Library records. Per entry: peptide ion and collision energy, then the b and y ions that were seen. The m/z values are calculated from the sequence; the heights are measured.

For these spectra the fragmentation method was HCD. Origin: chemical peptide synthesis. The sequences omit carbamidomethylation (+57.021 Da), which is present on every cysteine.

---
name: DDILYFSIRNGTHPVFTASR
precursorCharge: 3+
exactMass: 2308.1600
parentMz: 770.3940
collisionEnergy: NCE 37
MZ: [175.12, 231.06, 262.15, 333.19, 344.15, 389.22, 434.24, 457.23, 581.30, 680.37, 728.39, 771.91, 777.43, 845.44, 914.48, 926.98, 983.52, 1395.69, 1532.75]
relInt: [382, 296, 74, 86, 826, 123, 123, 99, 579, 185, 136, 370, 999, 728, 136, 900, 679, 99, 99]
ion: ["y1", "b2", "y2", "y3", "b3", "y7++", "y4", "b4", "y5", "y6", "y13++", "y14++", "y7", "y15++", "y8", "y16++", "y17++", "b12", "b13"]

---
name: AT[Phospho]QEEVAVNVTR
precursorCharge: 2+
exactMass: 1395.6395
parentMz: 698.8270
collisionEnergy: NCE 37
MZ: [175.12, 276.17, 375.24, 489.28, 588.35, 659.38, 758.45, 887.49, 1016.54, 1144.60]
relInt: [120, 90, 60, 310, 370, 999, 629, 649, 529, 50]
ion: ["y1", "y2", "y3", "y4", "y5", "y6", "y7", "y8", "y9", "y10"]

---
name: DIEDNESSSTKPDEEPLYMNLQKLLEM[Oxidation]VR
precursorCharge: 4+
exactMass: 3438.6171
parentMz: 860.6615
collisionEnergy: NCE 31
MZ: [175.12, 229.12, 358.16, 421.22, 452.77, 473.19, 516.80, 550.27, 573.34, 587.23, 588.66, 630.36, 663.35, 695.88, 716.27, 776.43, 777.41, 788.08, 833.95, 879.78, 882.48, 904.53, 908.79, 951.81, 989.82, 1011.52, 1028.16, 1032.59, 1069.04, 1071.18, 1117.56, 1181.61, 1232.13, 1259.71, 1390.75, 1553.82, 1763.95]
relInt: [195, 938, 134, 97, 97, 61, 49, 195, 61, 61, 85, 97, 390, 158, 110, 439, 378, 110, 49, 49, 719, 366, 280, 134, 97, 134, 317, 292, 85, 536, 999, 110, 61, 158, 97, 61, 37]
ion: ["y1", "b2", "b3", "y3", "y7++", "b4", "y8++", "y4", "y9++", "b5", "y14+++", "y10++", "y5", "y11++", "b6", "y6", "y12++", "y19+++", "y13++", "y22+++", "y14++", "y7", "y23+++", "y24+++", "y25+++", "y16++", "y26+++", "y8", "y17++", "y27+++", "y18++", "y19++", "y20++", "y10", "y11", "y12", "y14"]

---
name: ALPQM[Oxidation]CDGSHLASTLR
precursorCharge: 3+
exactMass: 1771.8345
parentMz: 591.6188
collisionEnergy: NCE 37
MZ: [175.12, 185.13, 399.24, 476.28, 528.78, 547.32, 608.79, 660.40, 682.31, 797.46, 884.49, 941.52, 1056.54, 1216.57]
relInt: [270, 80, 180, 330, 60, 999, 180, 689, 160, 230, 60, 280, 160, 160]
ion: ["y1", "b2", "y7++", "y4", "y10++", "y5", "y11++", "y6", "y12++", "y7", "y8", "y9", "y10", "y11"]

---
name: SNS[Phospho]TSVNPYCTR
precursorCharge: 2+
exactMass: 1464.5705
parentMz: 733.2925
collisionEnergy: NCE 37
MZ: [175.12, 202.08, 276.17, 436.20, 599.26, 696.31, 810.36, 909.42, 996.46, 1097.50]
relInt: [170, 120, 70, 140, 70, 999, 729, 280, 310, 120]
ion: ["y1", "b2", "y2", "y3", "y4", "y5", "y6", "y7", "y8", "y9"]

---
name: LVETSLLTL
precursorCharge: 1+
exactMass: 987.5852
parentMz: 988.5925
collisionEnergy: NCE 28
MZ: [213.16, 233.15, 342.20, 346.23, 443.25, 459.32, 530.28, 546.35, 643.37, 647.40, 756.45, 776.44, 857.50]
relInt: [276, 145, 237, 66, 329, 26, 513, 39, 999, 53, 408, 26, 276]
ion: ["b2", "y2", "b3", "y3", "b4", "y4", "b5", "y5", "b6", "y6", "b7", "y7", "b8"]

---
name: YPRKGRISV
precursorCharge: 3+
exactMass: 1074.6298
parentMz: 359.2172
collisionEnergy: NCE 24
MZ: [408.26, 456.79, 479.78]
relInt: [30, 999, 20]
ion: ["y7++", "y8++", "b8++"]

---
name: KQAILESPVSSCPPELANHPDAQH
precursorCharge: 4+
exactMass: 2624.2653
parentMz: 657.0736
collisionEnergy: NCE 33
MZ: [110.07, 156.08, 257.16, 284.14, 328.20, 355.17, 385.72, 410.20, 434.25, 441.28, 442.55, 470.20, 483.78, 495.89, 501.74, 527.30, 554.37, 566.26, 567.25, 614.79, 619.28, 663.32, 683.41, 704.31, 743.33, 770.44, 786.85, 818.35, 830.36, 889.39, 966.56, 1002.48, 1053.59, 1131.52, 1140.63, 1171.58, 1228.57, 1325.62]
relInt: [130, 390, 20, 50, 20, 70, 30, 30, 50, 90, 130, 20, 20, 30, 20, 30, 80, 20, 220, 260, 30, 999, 110, 40, 80, 300, 20, 40, 70, 50, 80, 40, 20, 20, 20, 40, 60, 40]
ion: ["immonium H", "y1", "b2", "y2", "b3", "y3", "b7++", "y11+++", "b8++", "b4", "y12+++", "y4", "b9++", "y13+++", "y9++", "b10++", "b5", "y10++", "y5", "y11++", "y17+++", "y12++", "b6", "y6", "y13++", "b7", "y14++", "y7", "y15++", "y8", "b9", "y9", "b10", "y10", "b11", "b22++", "y11", "y12"]

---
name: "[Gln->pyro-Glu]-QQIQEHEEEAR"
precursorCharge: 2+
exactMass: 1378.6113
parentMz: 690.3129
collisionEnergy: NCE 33
MZ: [175.12, 240.10, 246.16, 353.18, 375.20, 385.68, 450.20, 481.24, 504.24, 514.23, 570.77, 610.28, 633.28, 747.34, 770.34, 876.38, 899.39, 1005.43, 1027.44, 1134.47, 1140.53, 1205.51]
relInt: [230, 509, 679, 420, 200, 270, 80, 140, 350, 200, 300, 90, 579, 170, 999, 120, 699, 110, 430, 200, 70, 50]
ion: ["y1", "b2", "y2", "b3", "y3", "y6++", "y7++", "b4", "y4", "y8++", "y9++", "b5", "y5", "b6", "y6", "b7", "y7", "b8", "y8", "b9", "y9", "b10"]

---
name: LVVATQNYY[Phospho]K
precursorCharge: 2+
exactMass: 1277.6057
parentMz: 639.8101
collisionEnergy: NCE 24
MZ: [147.11, 213.16, 312.23, 383.27, 390.14, 448.68, 484.20, 484.31, 533.73, 553.21, 583.27, 667.25, 795.31, 896.35, 967.39, 1066.46, 1165.53]
relInt: [40, 809, 290, 110, 60, 80, 10, 40, 589, 40, 40, 150, 70, 410, 739, 999, 40]
ion: ["y1", "b2", "b3", "b4", "y2", "y6++", "y7++", "b5", "y8++", "y3", "y9++", "y4", "y5", "y6", "y7", "y8", "y9"]

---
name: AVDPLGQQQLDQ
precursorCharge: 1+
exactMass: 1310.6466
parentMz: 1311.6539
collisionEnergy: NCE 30
MZ: [147.08, 262.10, 286.14, 383.19, 503.25, 553.30, 631.30, 681.36, 809.42, 937.47, 1026.52, 1050.56, 1141.55]
relInt: [130, 250, 100, 340, 130, 250, 270, 669, 719, 519, 999, 370, 210]
ion: ["y1", "y2", "b3", "b4", "y4", "b6", "y5", "b7", "b8", "b9", "y9", "b10", "y10"]

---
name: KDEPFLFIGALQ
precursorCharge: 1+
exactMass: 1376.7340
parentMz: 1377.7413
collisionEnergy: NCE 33
MZ: [147.08, 244.13, 260.16, 331.20, 373.17, 388.22, 470.22, 501.30, 617.29, 648.37, 730.38, 877.45, 990.53, 1047.55, 1118.59, 1231.67]
relInt: [80, 160, 90, 10, 280, 40, 70, 90, 220, 100, 779, 999, 839, 190, 539, 370]
ion: ["y1", "b2", "y2", "y3", "b3", "y4", "b4", "y5", "b5", "y6", "b6", "b7", "b8", "b9", "b10", "b11"]

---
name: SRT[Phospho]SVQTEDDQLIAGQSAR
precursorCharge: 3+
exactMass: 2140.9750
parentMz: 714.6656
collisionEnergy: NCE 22
MZ: [175.12, 333.19, 351.70, 461.25, 485.21, 518.27, 589.31, 611.25, 664.26, 702.39, 720.80, 739.31, 777.35, 812.86, 815.47, 969.40, 1199.46, 1327.52, 1440.60]
relInt: [30, 60, 130, 60, 50, 729, 999, 60, 340, 759, 739, 140, 330, 270, 180, 60, 50, 70, 50]
ion: ["y1", "y3", "y7++", "y4", "b8++", "y5", "y6", "b5", "b11++", "y7", "b12++", "b6", "b13++", "b14++", "y8", "b8", "b10", "b11", "b12"]

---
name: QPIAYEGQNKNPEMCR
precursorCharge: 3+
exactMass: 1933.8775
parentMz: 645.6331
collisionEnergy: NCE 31
MZ: [175.12, 226.12, 335.15, 346.65, 466.19, 524.74, 595.23, 617.28, 681.80, 692.29, 763.33, 798.85, 806.33, 855.39, 934.42, 1048.47]
relInt: [40, 100, 20, 130, 80, 30, 30, 230, 210, 999, 390, 450, 410, 220, 80, 40]
ion: ["y1", "b2", "y2", "y5++", "y3", "y8++", "y4", "y10++", "y11++", "y5", "y12++", "y13++", "y6", "y14++", "y7", "y8"]